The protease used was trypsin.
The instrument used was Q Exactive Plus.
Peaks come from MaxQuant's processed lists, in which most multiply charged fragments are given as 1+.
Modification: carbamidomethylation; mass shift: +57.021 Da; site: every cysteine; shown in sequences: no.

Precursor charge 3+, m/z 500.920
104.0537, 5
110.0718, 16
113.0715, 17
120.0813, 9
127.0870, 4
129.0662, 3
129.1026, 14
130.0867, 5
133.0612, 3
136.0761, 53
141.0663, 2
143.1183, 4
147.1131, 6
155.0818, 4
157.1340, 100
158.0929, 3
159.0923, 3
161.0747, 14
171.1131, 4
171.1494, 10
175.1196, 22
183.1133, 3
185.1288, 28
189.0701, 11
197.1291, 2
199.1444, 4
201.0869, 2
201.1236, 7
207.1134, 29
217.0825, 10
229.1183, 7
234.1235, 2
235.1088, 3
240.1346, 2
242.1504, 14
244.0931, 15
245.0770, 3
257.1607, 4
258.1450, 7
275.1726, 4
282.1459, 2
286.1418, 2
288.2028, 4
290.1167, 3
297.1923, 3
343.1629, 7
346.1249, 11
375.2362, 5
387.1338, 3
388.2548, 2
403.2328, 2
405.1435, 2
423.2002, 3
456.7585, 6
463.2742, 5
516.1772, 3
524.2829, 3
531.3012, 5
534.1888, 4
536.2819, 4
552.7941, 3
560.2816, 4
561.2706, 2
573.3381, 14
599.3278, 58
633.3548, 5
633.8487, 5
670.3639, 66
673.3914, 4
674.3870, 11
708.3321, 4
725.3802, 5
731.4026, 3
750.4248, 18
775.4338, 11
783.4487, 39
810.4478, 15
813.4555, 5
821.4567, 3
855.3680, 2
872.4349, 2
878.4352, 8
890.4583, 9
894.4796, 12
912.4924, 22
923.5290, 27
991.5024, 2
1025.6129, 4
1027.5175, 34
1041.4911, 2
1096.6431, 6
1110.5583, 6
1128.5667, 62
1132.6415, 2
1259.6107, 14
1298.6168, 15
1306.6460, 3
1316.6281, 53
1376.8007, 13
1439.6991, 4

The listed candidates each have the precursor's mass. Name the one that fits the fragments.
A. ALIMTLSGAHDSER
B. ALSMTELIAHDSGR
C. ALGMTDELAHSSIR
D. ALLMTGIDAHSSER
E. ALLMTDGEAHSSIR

C, that is, ALGMTDELAHSSIR. Looking at matched b and y ions, we get 4 for A, 3 for B, 13 for C, 4 for D and 7 for E.

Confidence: 0.99
What each peak is:
175.1196,y1 +R
288.2028,y2 +I
375.2362,y3 +S
599.3278,y5 +HS
670.3639,y6 +A
783.4487,y7 +L
912.4924,y8 +E
1027.5175,y9 +D
1128.5667,y10 +T
1259.6107,y11 +M
1316.6281,y12 +G
185.1288,b2 +AL
242.1504,b3 +G
158.0929,y1-NH3
894.4796,y8-H2O
1110.5583,y10-H2O
1298.6168,y12-H2O
157.1340,a2
143.1183,internal-LG-CO
161.0747,internal-GM-CO
171.1131,internal-LG
183.1133,internal-SI-H2O
189.0701,internal-GM
201.1236,internal-SI
217.0825,internal-TD
245.0770,internal-DE
290.1167,internal-GMT
346.1249,internal-TDE
405.1435,internal-GMTD
104.0537,Imm-M
110.0718,Imm-H